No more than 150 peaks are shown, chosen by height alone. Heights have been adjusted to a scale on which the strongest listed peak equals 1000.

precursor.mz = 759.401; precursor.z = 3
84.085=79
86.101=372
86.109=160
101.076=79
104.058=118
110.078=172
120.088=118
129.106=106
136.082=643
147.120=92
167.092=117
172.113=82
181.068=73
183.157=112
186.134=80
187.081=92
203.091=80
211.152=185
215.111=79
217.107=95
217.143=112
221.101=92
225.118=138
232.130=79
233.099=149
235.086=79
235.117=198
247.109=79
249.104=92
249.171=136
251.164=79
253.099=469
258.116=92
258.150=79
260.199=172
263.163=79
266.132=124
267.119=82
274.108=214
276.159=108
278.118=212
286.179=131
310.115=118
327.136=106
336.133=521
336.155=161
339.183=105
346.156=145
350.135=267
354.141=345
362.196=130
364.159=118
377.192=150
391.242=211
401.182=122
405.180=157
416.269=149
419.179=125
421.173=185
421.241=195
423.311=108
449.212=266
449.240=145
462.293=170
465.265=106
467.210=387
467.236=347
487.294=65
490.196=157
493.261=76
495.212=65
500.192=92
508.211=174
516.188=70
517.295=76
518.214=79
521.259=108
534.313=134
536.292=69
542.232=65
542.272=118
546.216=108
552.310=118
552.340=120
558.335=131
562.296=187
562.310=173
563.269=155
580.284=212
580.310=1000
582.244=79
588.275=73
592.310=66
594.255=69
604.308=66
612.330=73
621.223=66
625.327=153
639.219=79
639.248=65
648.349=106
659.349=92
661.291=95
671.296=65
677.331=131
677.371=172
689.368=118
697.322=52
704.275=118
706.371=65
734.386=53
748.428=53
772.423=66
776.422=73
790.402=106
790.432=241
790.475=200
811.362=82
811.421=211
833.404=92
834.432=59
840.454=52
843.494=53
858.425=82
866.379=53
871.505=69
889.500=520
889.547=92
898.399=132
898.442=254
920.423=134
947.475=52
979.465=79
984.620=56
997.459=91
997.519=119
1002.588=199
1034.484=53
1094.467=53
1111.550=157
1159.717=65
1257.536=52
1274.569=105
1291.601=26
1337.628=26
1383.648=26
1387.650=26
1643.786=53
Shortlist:
* DHTLLPLVLYNVSGEYAMLK | 0.99
Monoisotopic mass: 2275.1922 Da | Intensity explained: 37% | Protein: Delta-aminolevulinic acid dehydratase (DD776_01240, A0A496JFW3) | Location: 260-279 | Residues the ladder does not order: D1-H2, G14-E15, L19-K20
Peak annotations:
mz,ion
260.199,y2
391.242,y3
462.293,y4
625.327,y5
811.421,y7
898.442,y8
997.519,y9
1111.550,y10
1274.569,y11
1387.650,y12
253.099,b2
354.141,b3
467.236,b4
580.310,b5
677.371,b6
339.183,b6(2+)
790.432,b7
889.500,b8
1002.588,b9
979.465,y9-18
840.454,y15-17(2+)
235.086,b2-18
336.133,b3-18
449.212,b4-18
225.118,b4-18(2+)
562.296,b5-18
659.349,b6-18
772.423,b7-18
871.505,b8-18
984.620,b9-18
552.310,a5
274.108,int SGE
350.135,int GEY
421.173,int GEYA

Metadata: The sample: organism: Helicobacter pylori. Digested with trypsin.